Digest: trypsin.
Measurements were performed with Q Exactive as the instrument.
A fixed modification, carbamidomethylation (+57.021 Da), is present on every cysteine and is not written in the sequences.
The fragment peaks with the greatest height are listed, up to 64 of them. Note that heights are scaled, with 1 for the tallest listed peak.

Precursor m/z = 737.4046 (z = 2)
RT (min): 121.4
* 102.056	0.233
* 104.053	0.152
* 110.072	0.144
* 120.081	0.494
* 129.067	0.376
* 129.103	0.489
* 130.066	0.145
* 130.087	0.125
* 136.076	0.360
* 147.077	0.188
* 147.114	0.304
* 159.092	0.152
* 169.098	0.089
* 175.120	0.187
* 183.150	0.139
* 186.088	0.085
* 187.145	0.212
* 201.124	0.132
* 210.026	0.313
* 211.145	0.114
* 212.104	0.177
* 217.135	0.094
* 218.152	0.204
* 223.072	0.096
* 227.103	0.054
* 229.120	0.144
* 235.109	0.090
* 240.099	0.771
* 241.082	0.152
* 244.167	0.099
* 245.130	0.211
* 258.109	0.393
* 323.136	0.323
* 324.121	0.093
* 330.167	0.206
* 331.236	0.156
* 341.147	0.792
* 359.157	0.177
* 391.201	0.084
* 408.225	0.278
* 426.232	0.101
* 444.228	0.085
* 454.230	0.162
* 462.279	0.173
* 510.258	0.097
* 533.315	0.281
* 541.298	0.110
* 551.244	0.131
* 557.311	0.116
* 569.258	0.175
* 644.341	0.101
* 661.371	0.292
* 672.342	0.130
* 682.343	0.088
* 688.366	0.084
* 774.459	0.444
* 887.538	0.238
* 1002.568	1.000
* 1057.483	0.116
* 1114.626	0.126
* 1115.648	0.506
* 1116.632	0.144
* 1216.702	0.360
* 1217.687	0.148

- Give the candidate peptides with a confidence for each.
  EQTIDLLQAMLAK - high, 99%

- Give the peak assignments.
  147.114 y1, 218.152 y2, 331.236 y3, 462.279 y4, 533.315 y5, 661.371 y6, 774.459 y7, 887.538 y8, 1002.568 y9, 1115.648 y10, 1216.702 y11, 258.109 b2, 359.157 b3, 129.103 y1-18, 130.087 y1-17, 201.124 y2-17, 644.341 y6-17, 240.099 b2-18, 241.082 b2-17, 341.147 b3-18, 454.230 b4-18, 569.258 b5-18, 682.343 b6-18, 102.056 a1, 229.120 internal ID, 330.167 internal TID, 444.228 internal LQAM, 104.053 imm M